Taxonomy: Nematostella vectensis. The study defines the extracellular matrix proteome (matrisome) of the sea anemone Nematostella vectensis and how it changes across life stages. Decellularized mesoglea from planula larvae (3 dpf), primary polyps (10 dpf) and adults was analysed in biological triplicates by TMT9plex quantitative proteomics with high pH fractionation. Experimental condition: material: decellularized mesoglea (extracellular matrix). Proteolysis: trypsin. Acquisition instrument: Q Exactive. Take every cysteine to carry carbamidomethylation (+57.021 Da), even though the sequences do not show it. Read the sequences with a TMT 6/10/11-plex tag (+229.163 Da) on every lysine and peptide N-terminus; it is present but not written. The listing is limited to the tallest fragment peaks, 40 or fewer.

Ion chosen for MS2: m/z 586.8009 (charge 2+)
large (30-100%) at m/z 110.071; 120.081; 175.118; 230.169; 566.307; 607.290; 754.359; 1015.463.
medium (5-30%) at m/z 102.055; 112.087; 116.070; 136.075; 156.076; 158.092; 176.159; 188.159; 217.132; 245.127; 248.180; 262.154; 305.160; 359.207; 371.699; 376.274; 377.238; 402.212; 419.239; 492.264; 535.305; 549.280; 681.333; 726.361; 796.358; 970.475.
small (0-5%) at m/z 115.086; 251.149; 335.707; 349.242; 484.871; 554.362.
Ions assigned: 112.087 = immonium R-NH3, 120.081 = immonium F, 158.092 = y1-NH3, 175.118 = y1, 217.132 = int FP-CO, 230.169 = tag ion, 245.127 = int FP, 305.160 = y2-NH3, 349.242 = a1, 377.238 = b1, 402.212 = y3-NH3, 419.239 = y3, 492.264 = b2, 549.280 = y4-NH3, 566.307 = y4, 607.290 = b3, 681.333 = y5, 726.361 = a4, 754.359 = b4, 796.358 = y6
Best match: FDDFPFR (confidence 0.98)
Theoretical neutral mass: 1171.5865 Da; Precursor mass error: +0.6 ppm; Source protein: Sulfotransferase domain-containing protein (NEMVEDRAFT_v1g238399, A7RHY0); Species: Nematostella vectensis; Observed mass: 1171.587 Da; Residues the ladder does not order: P5-F6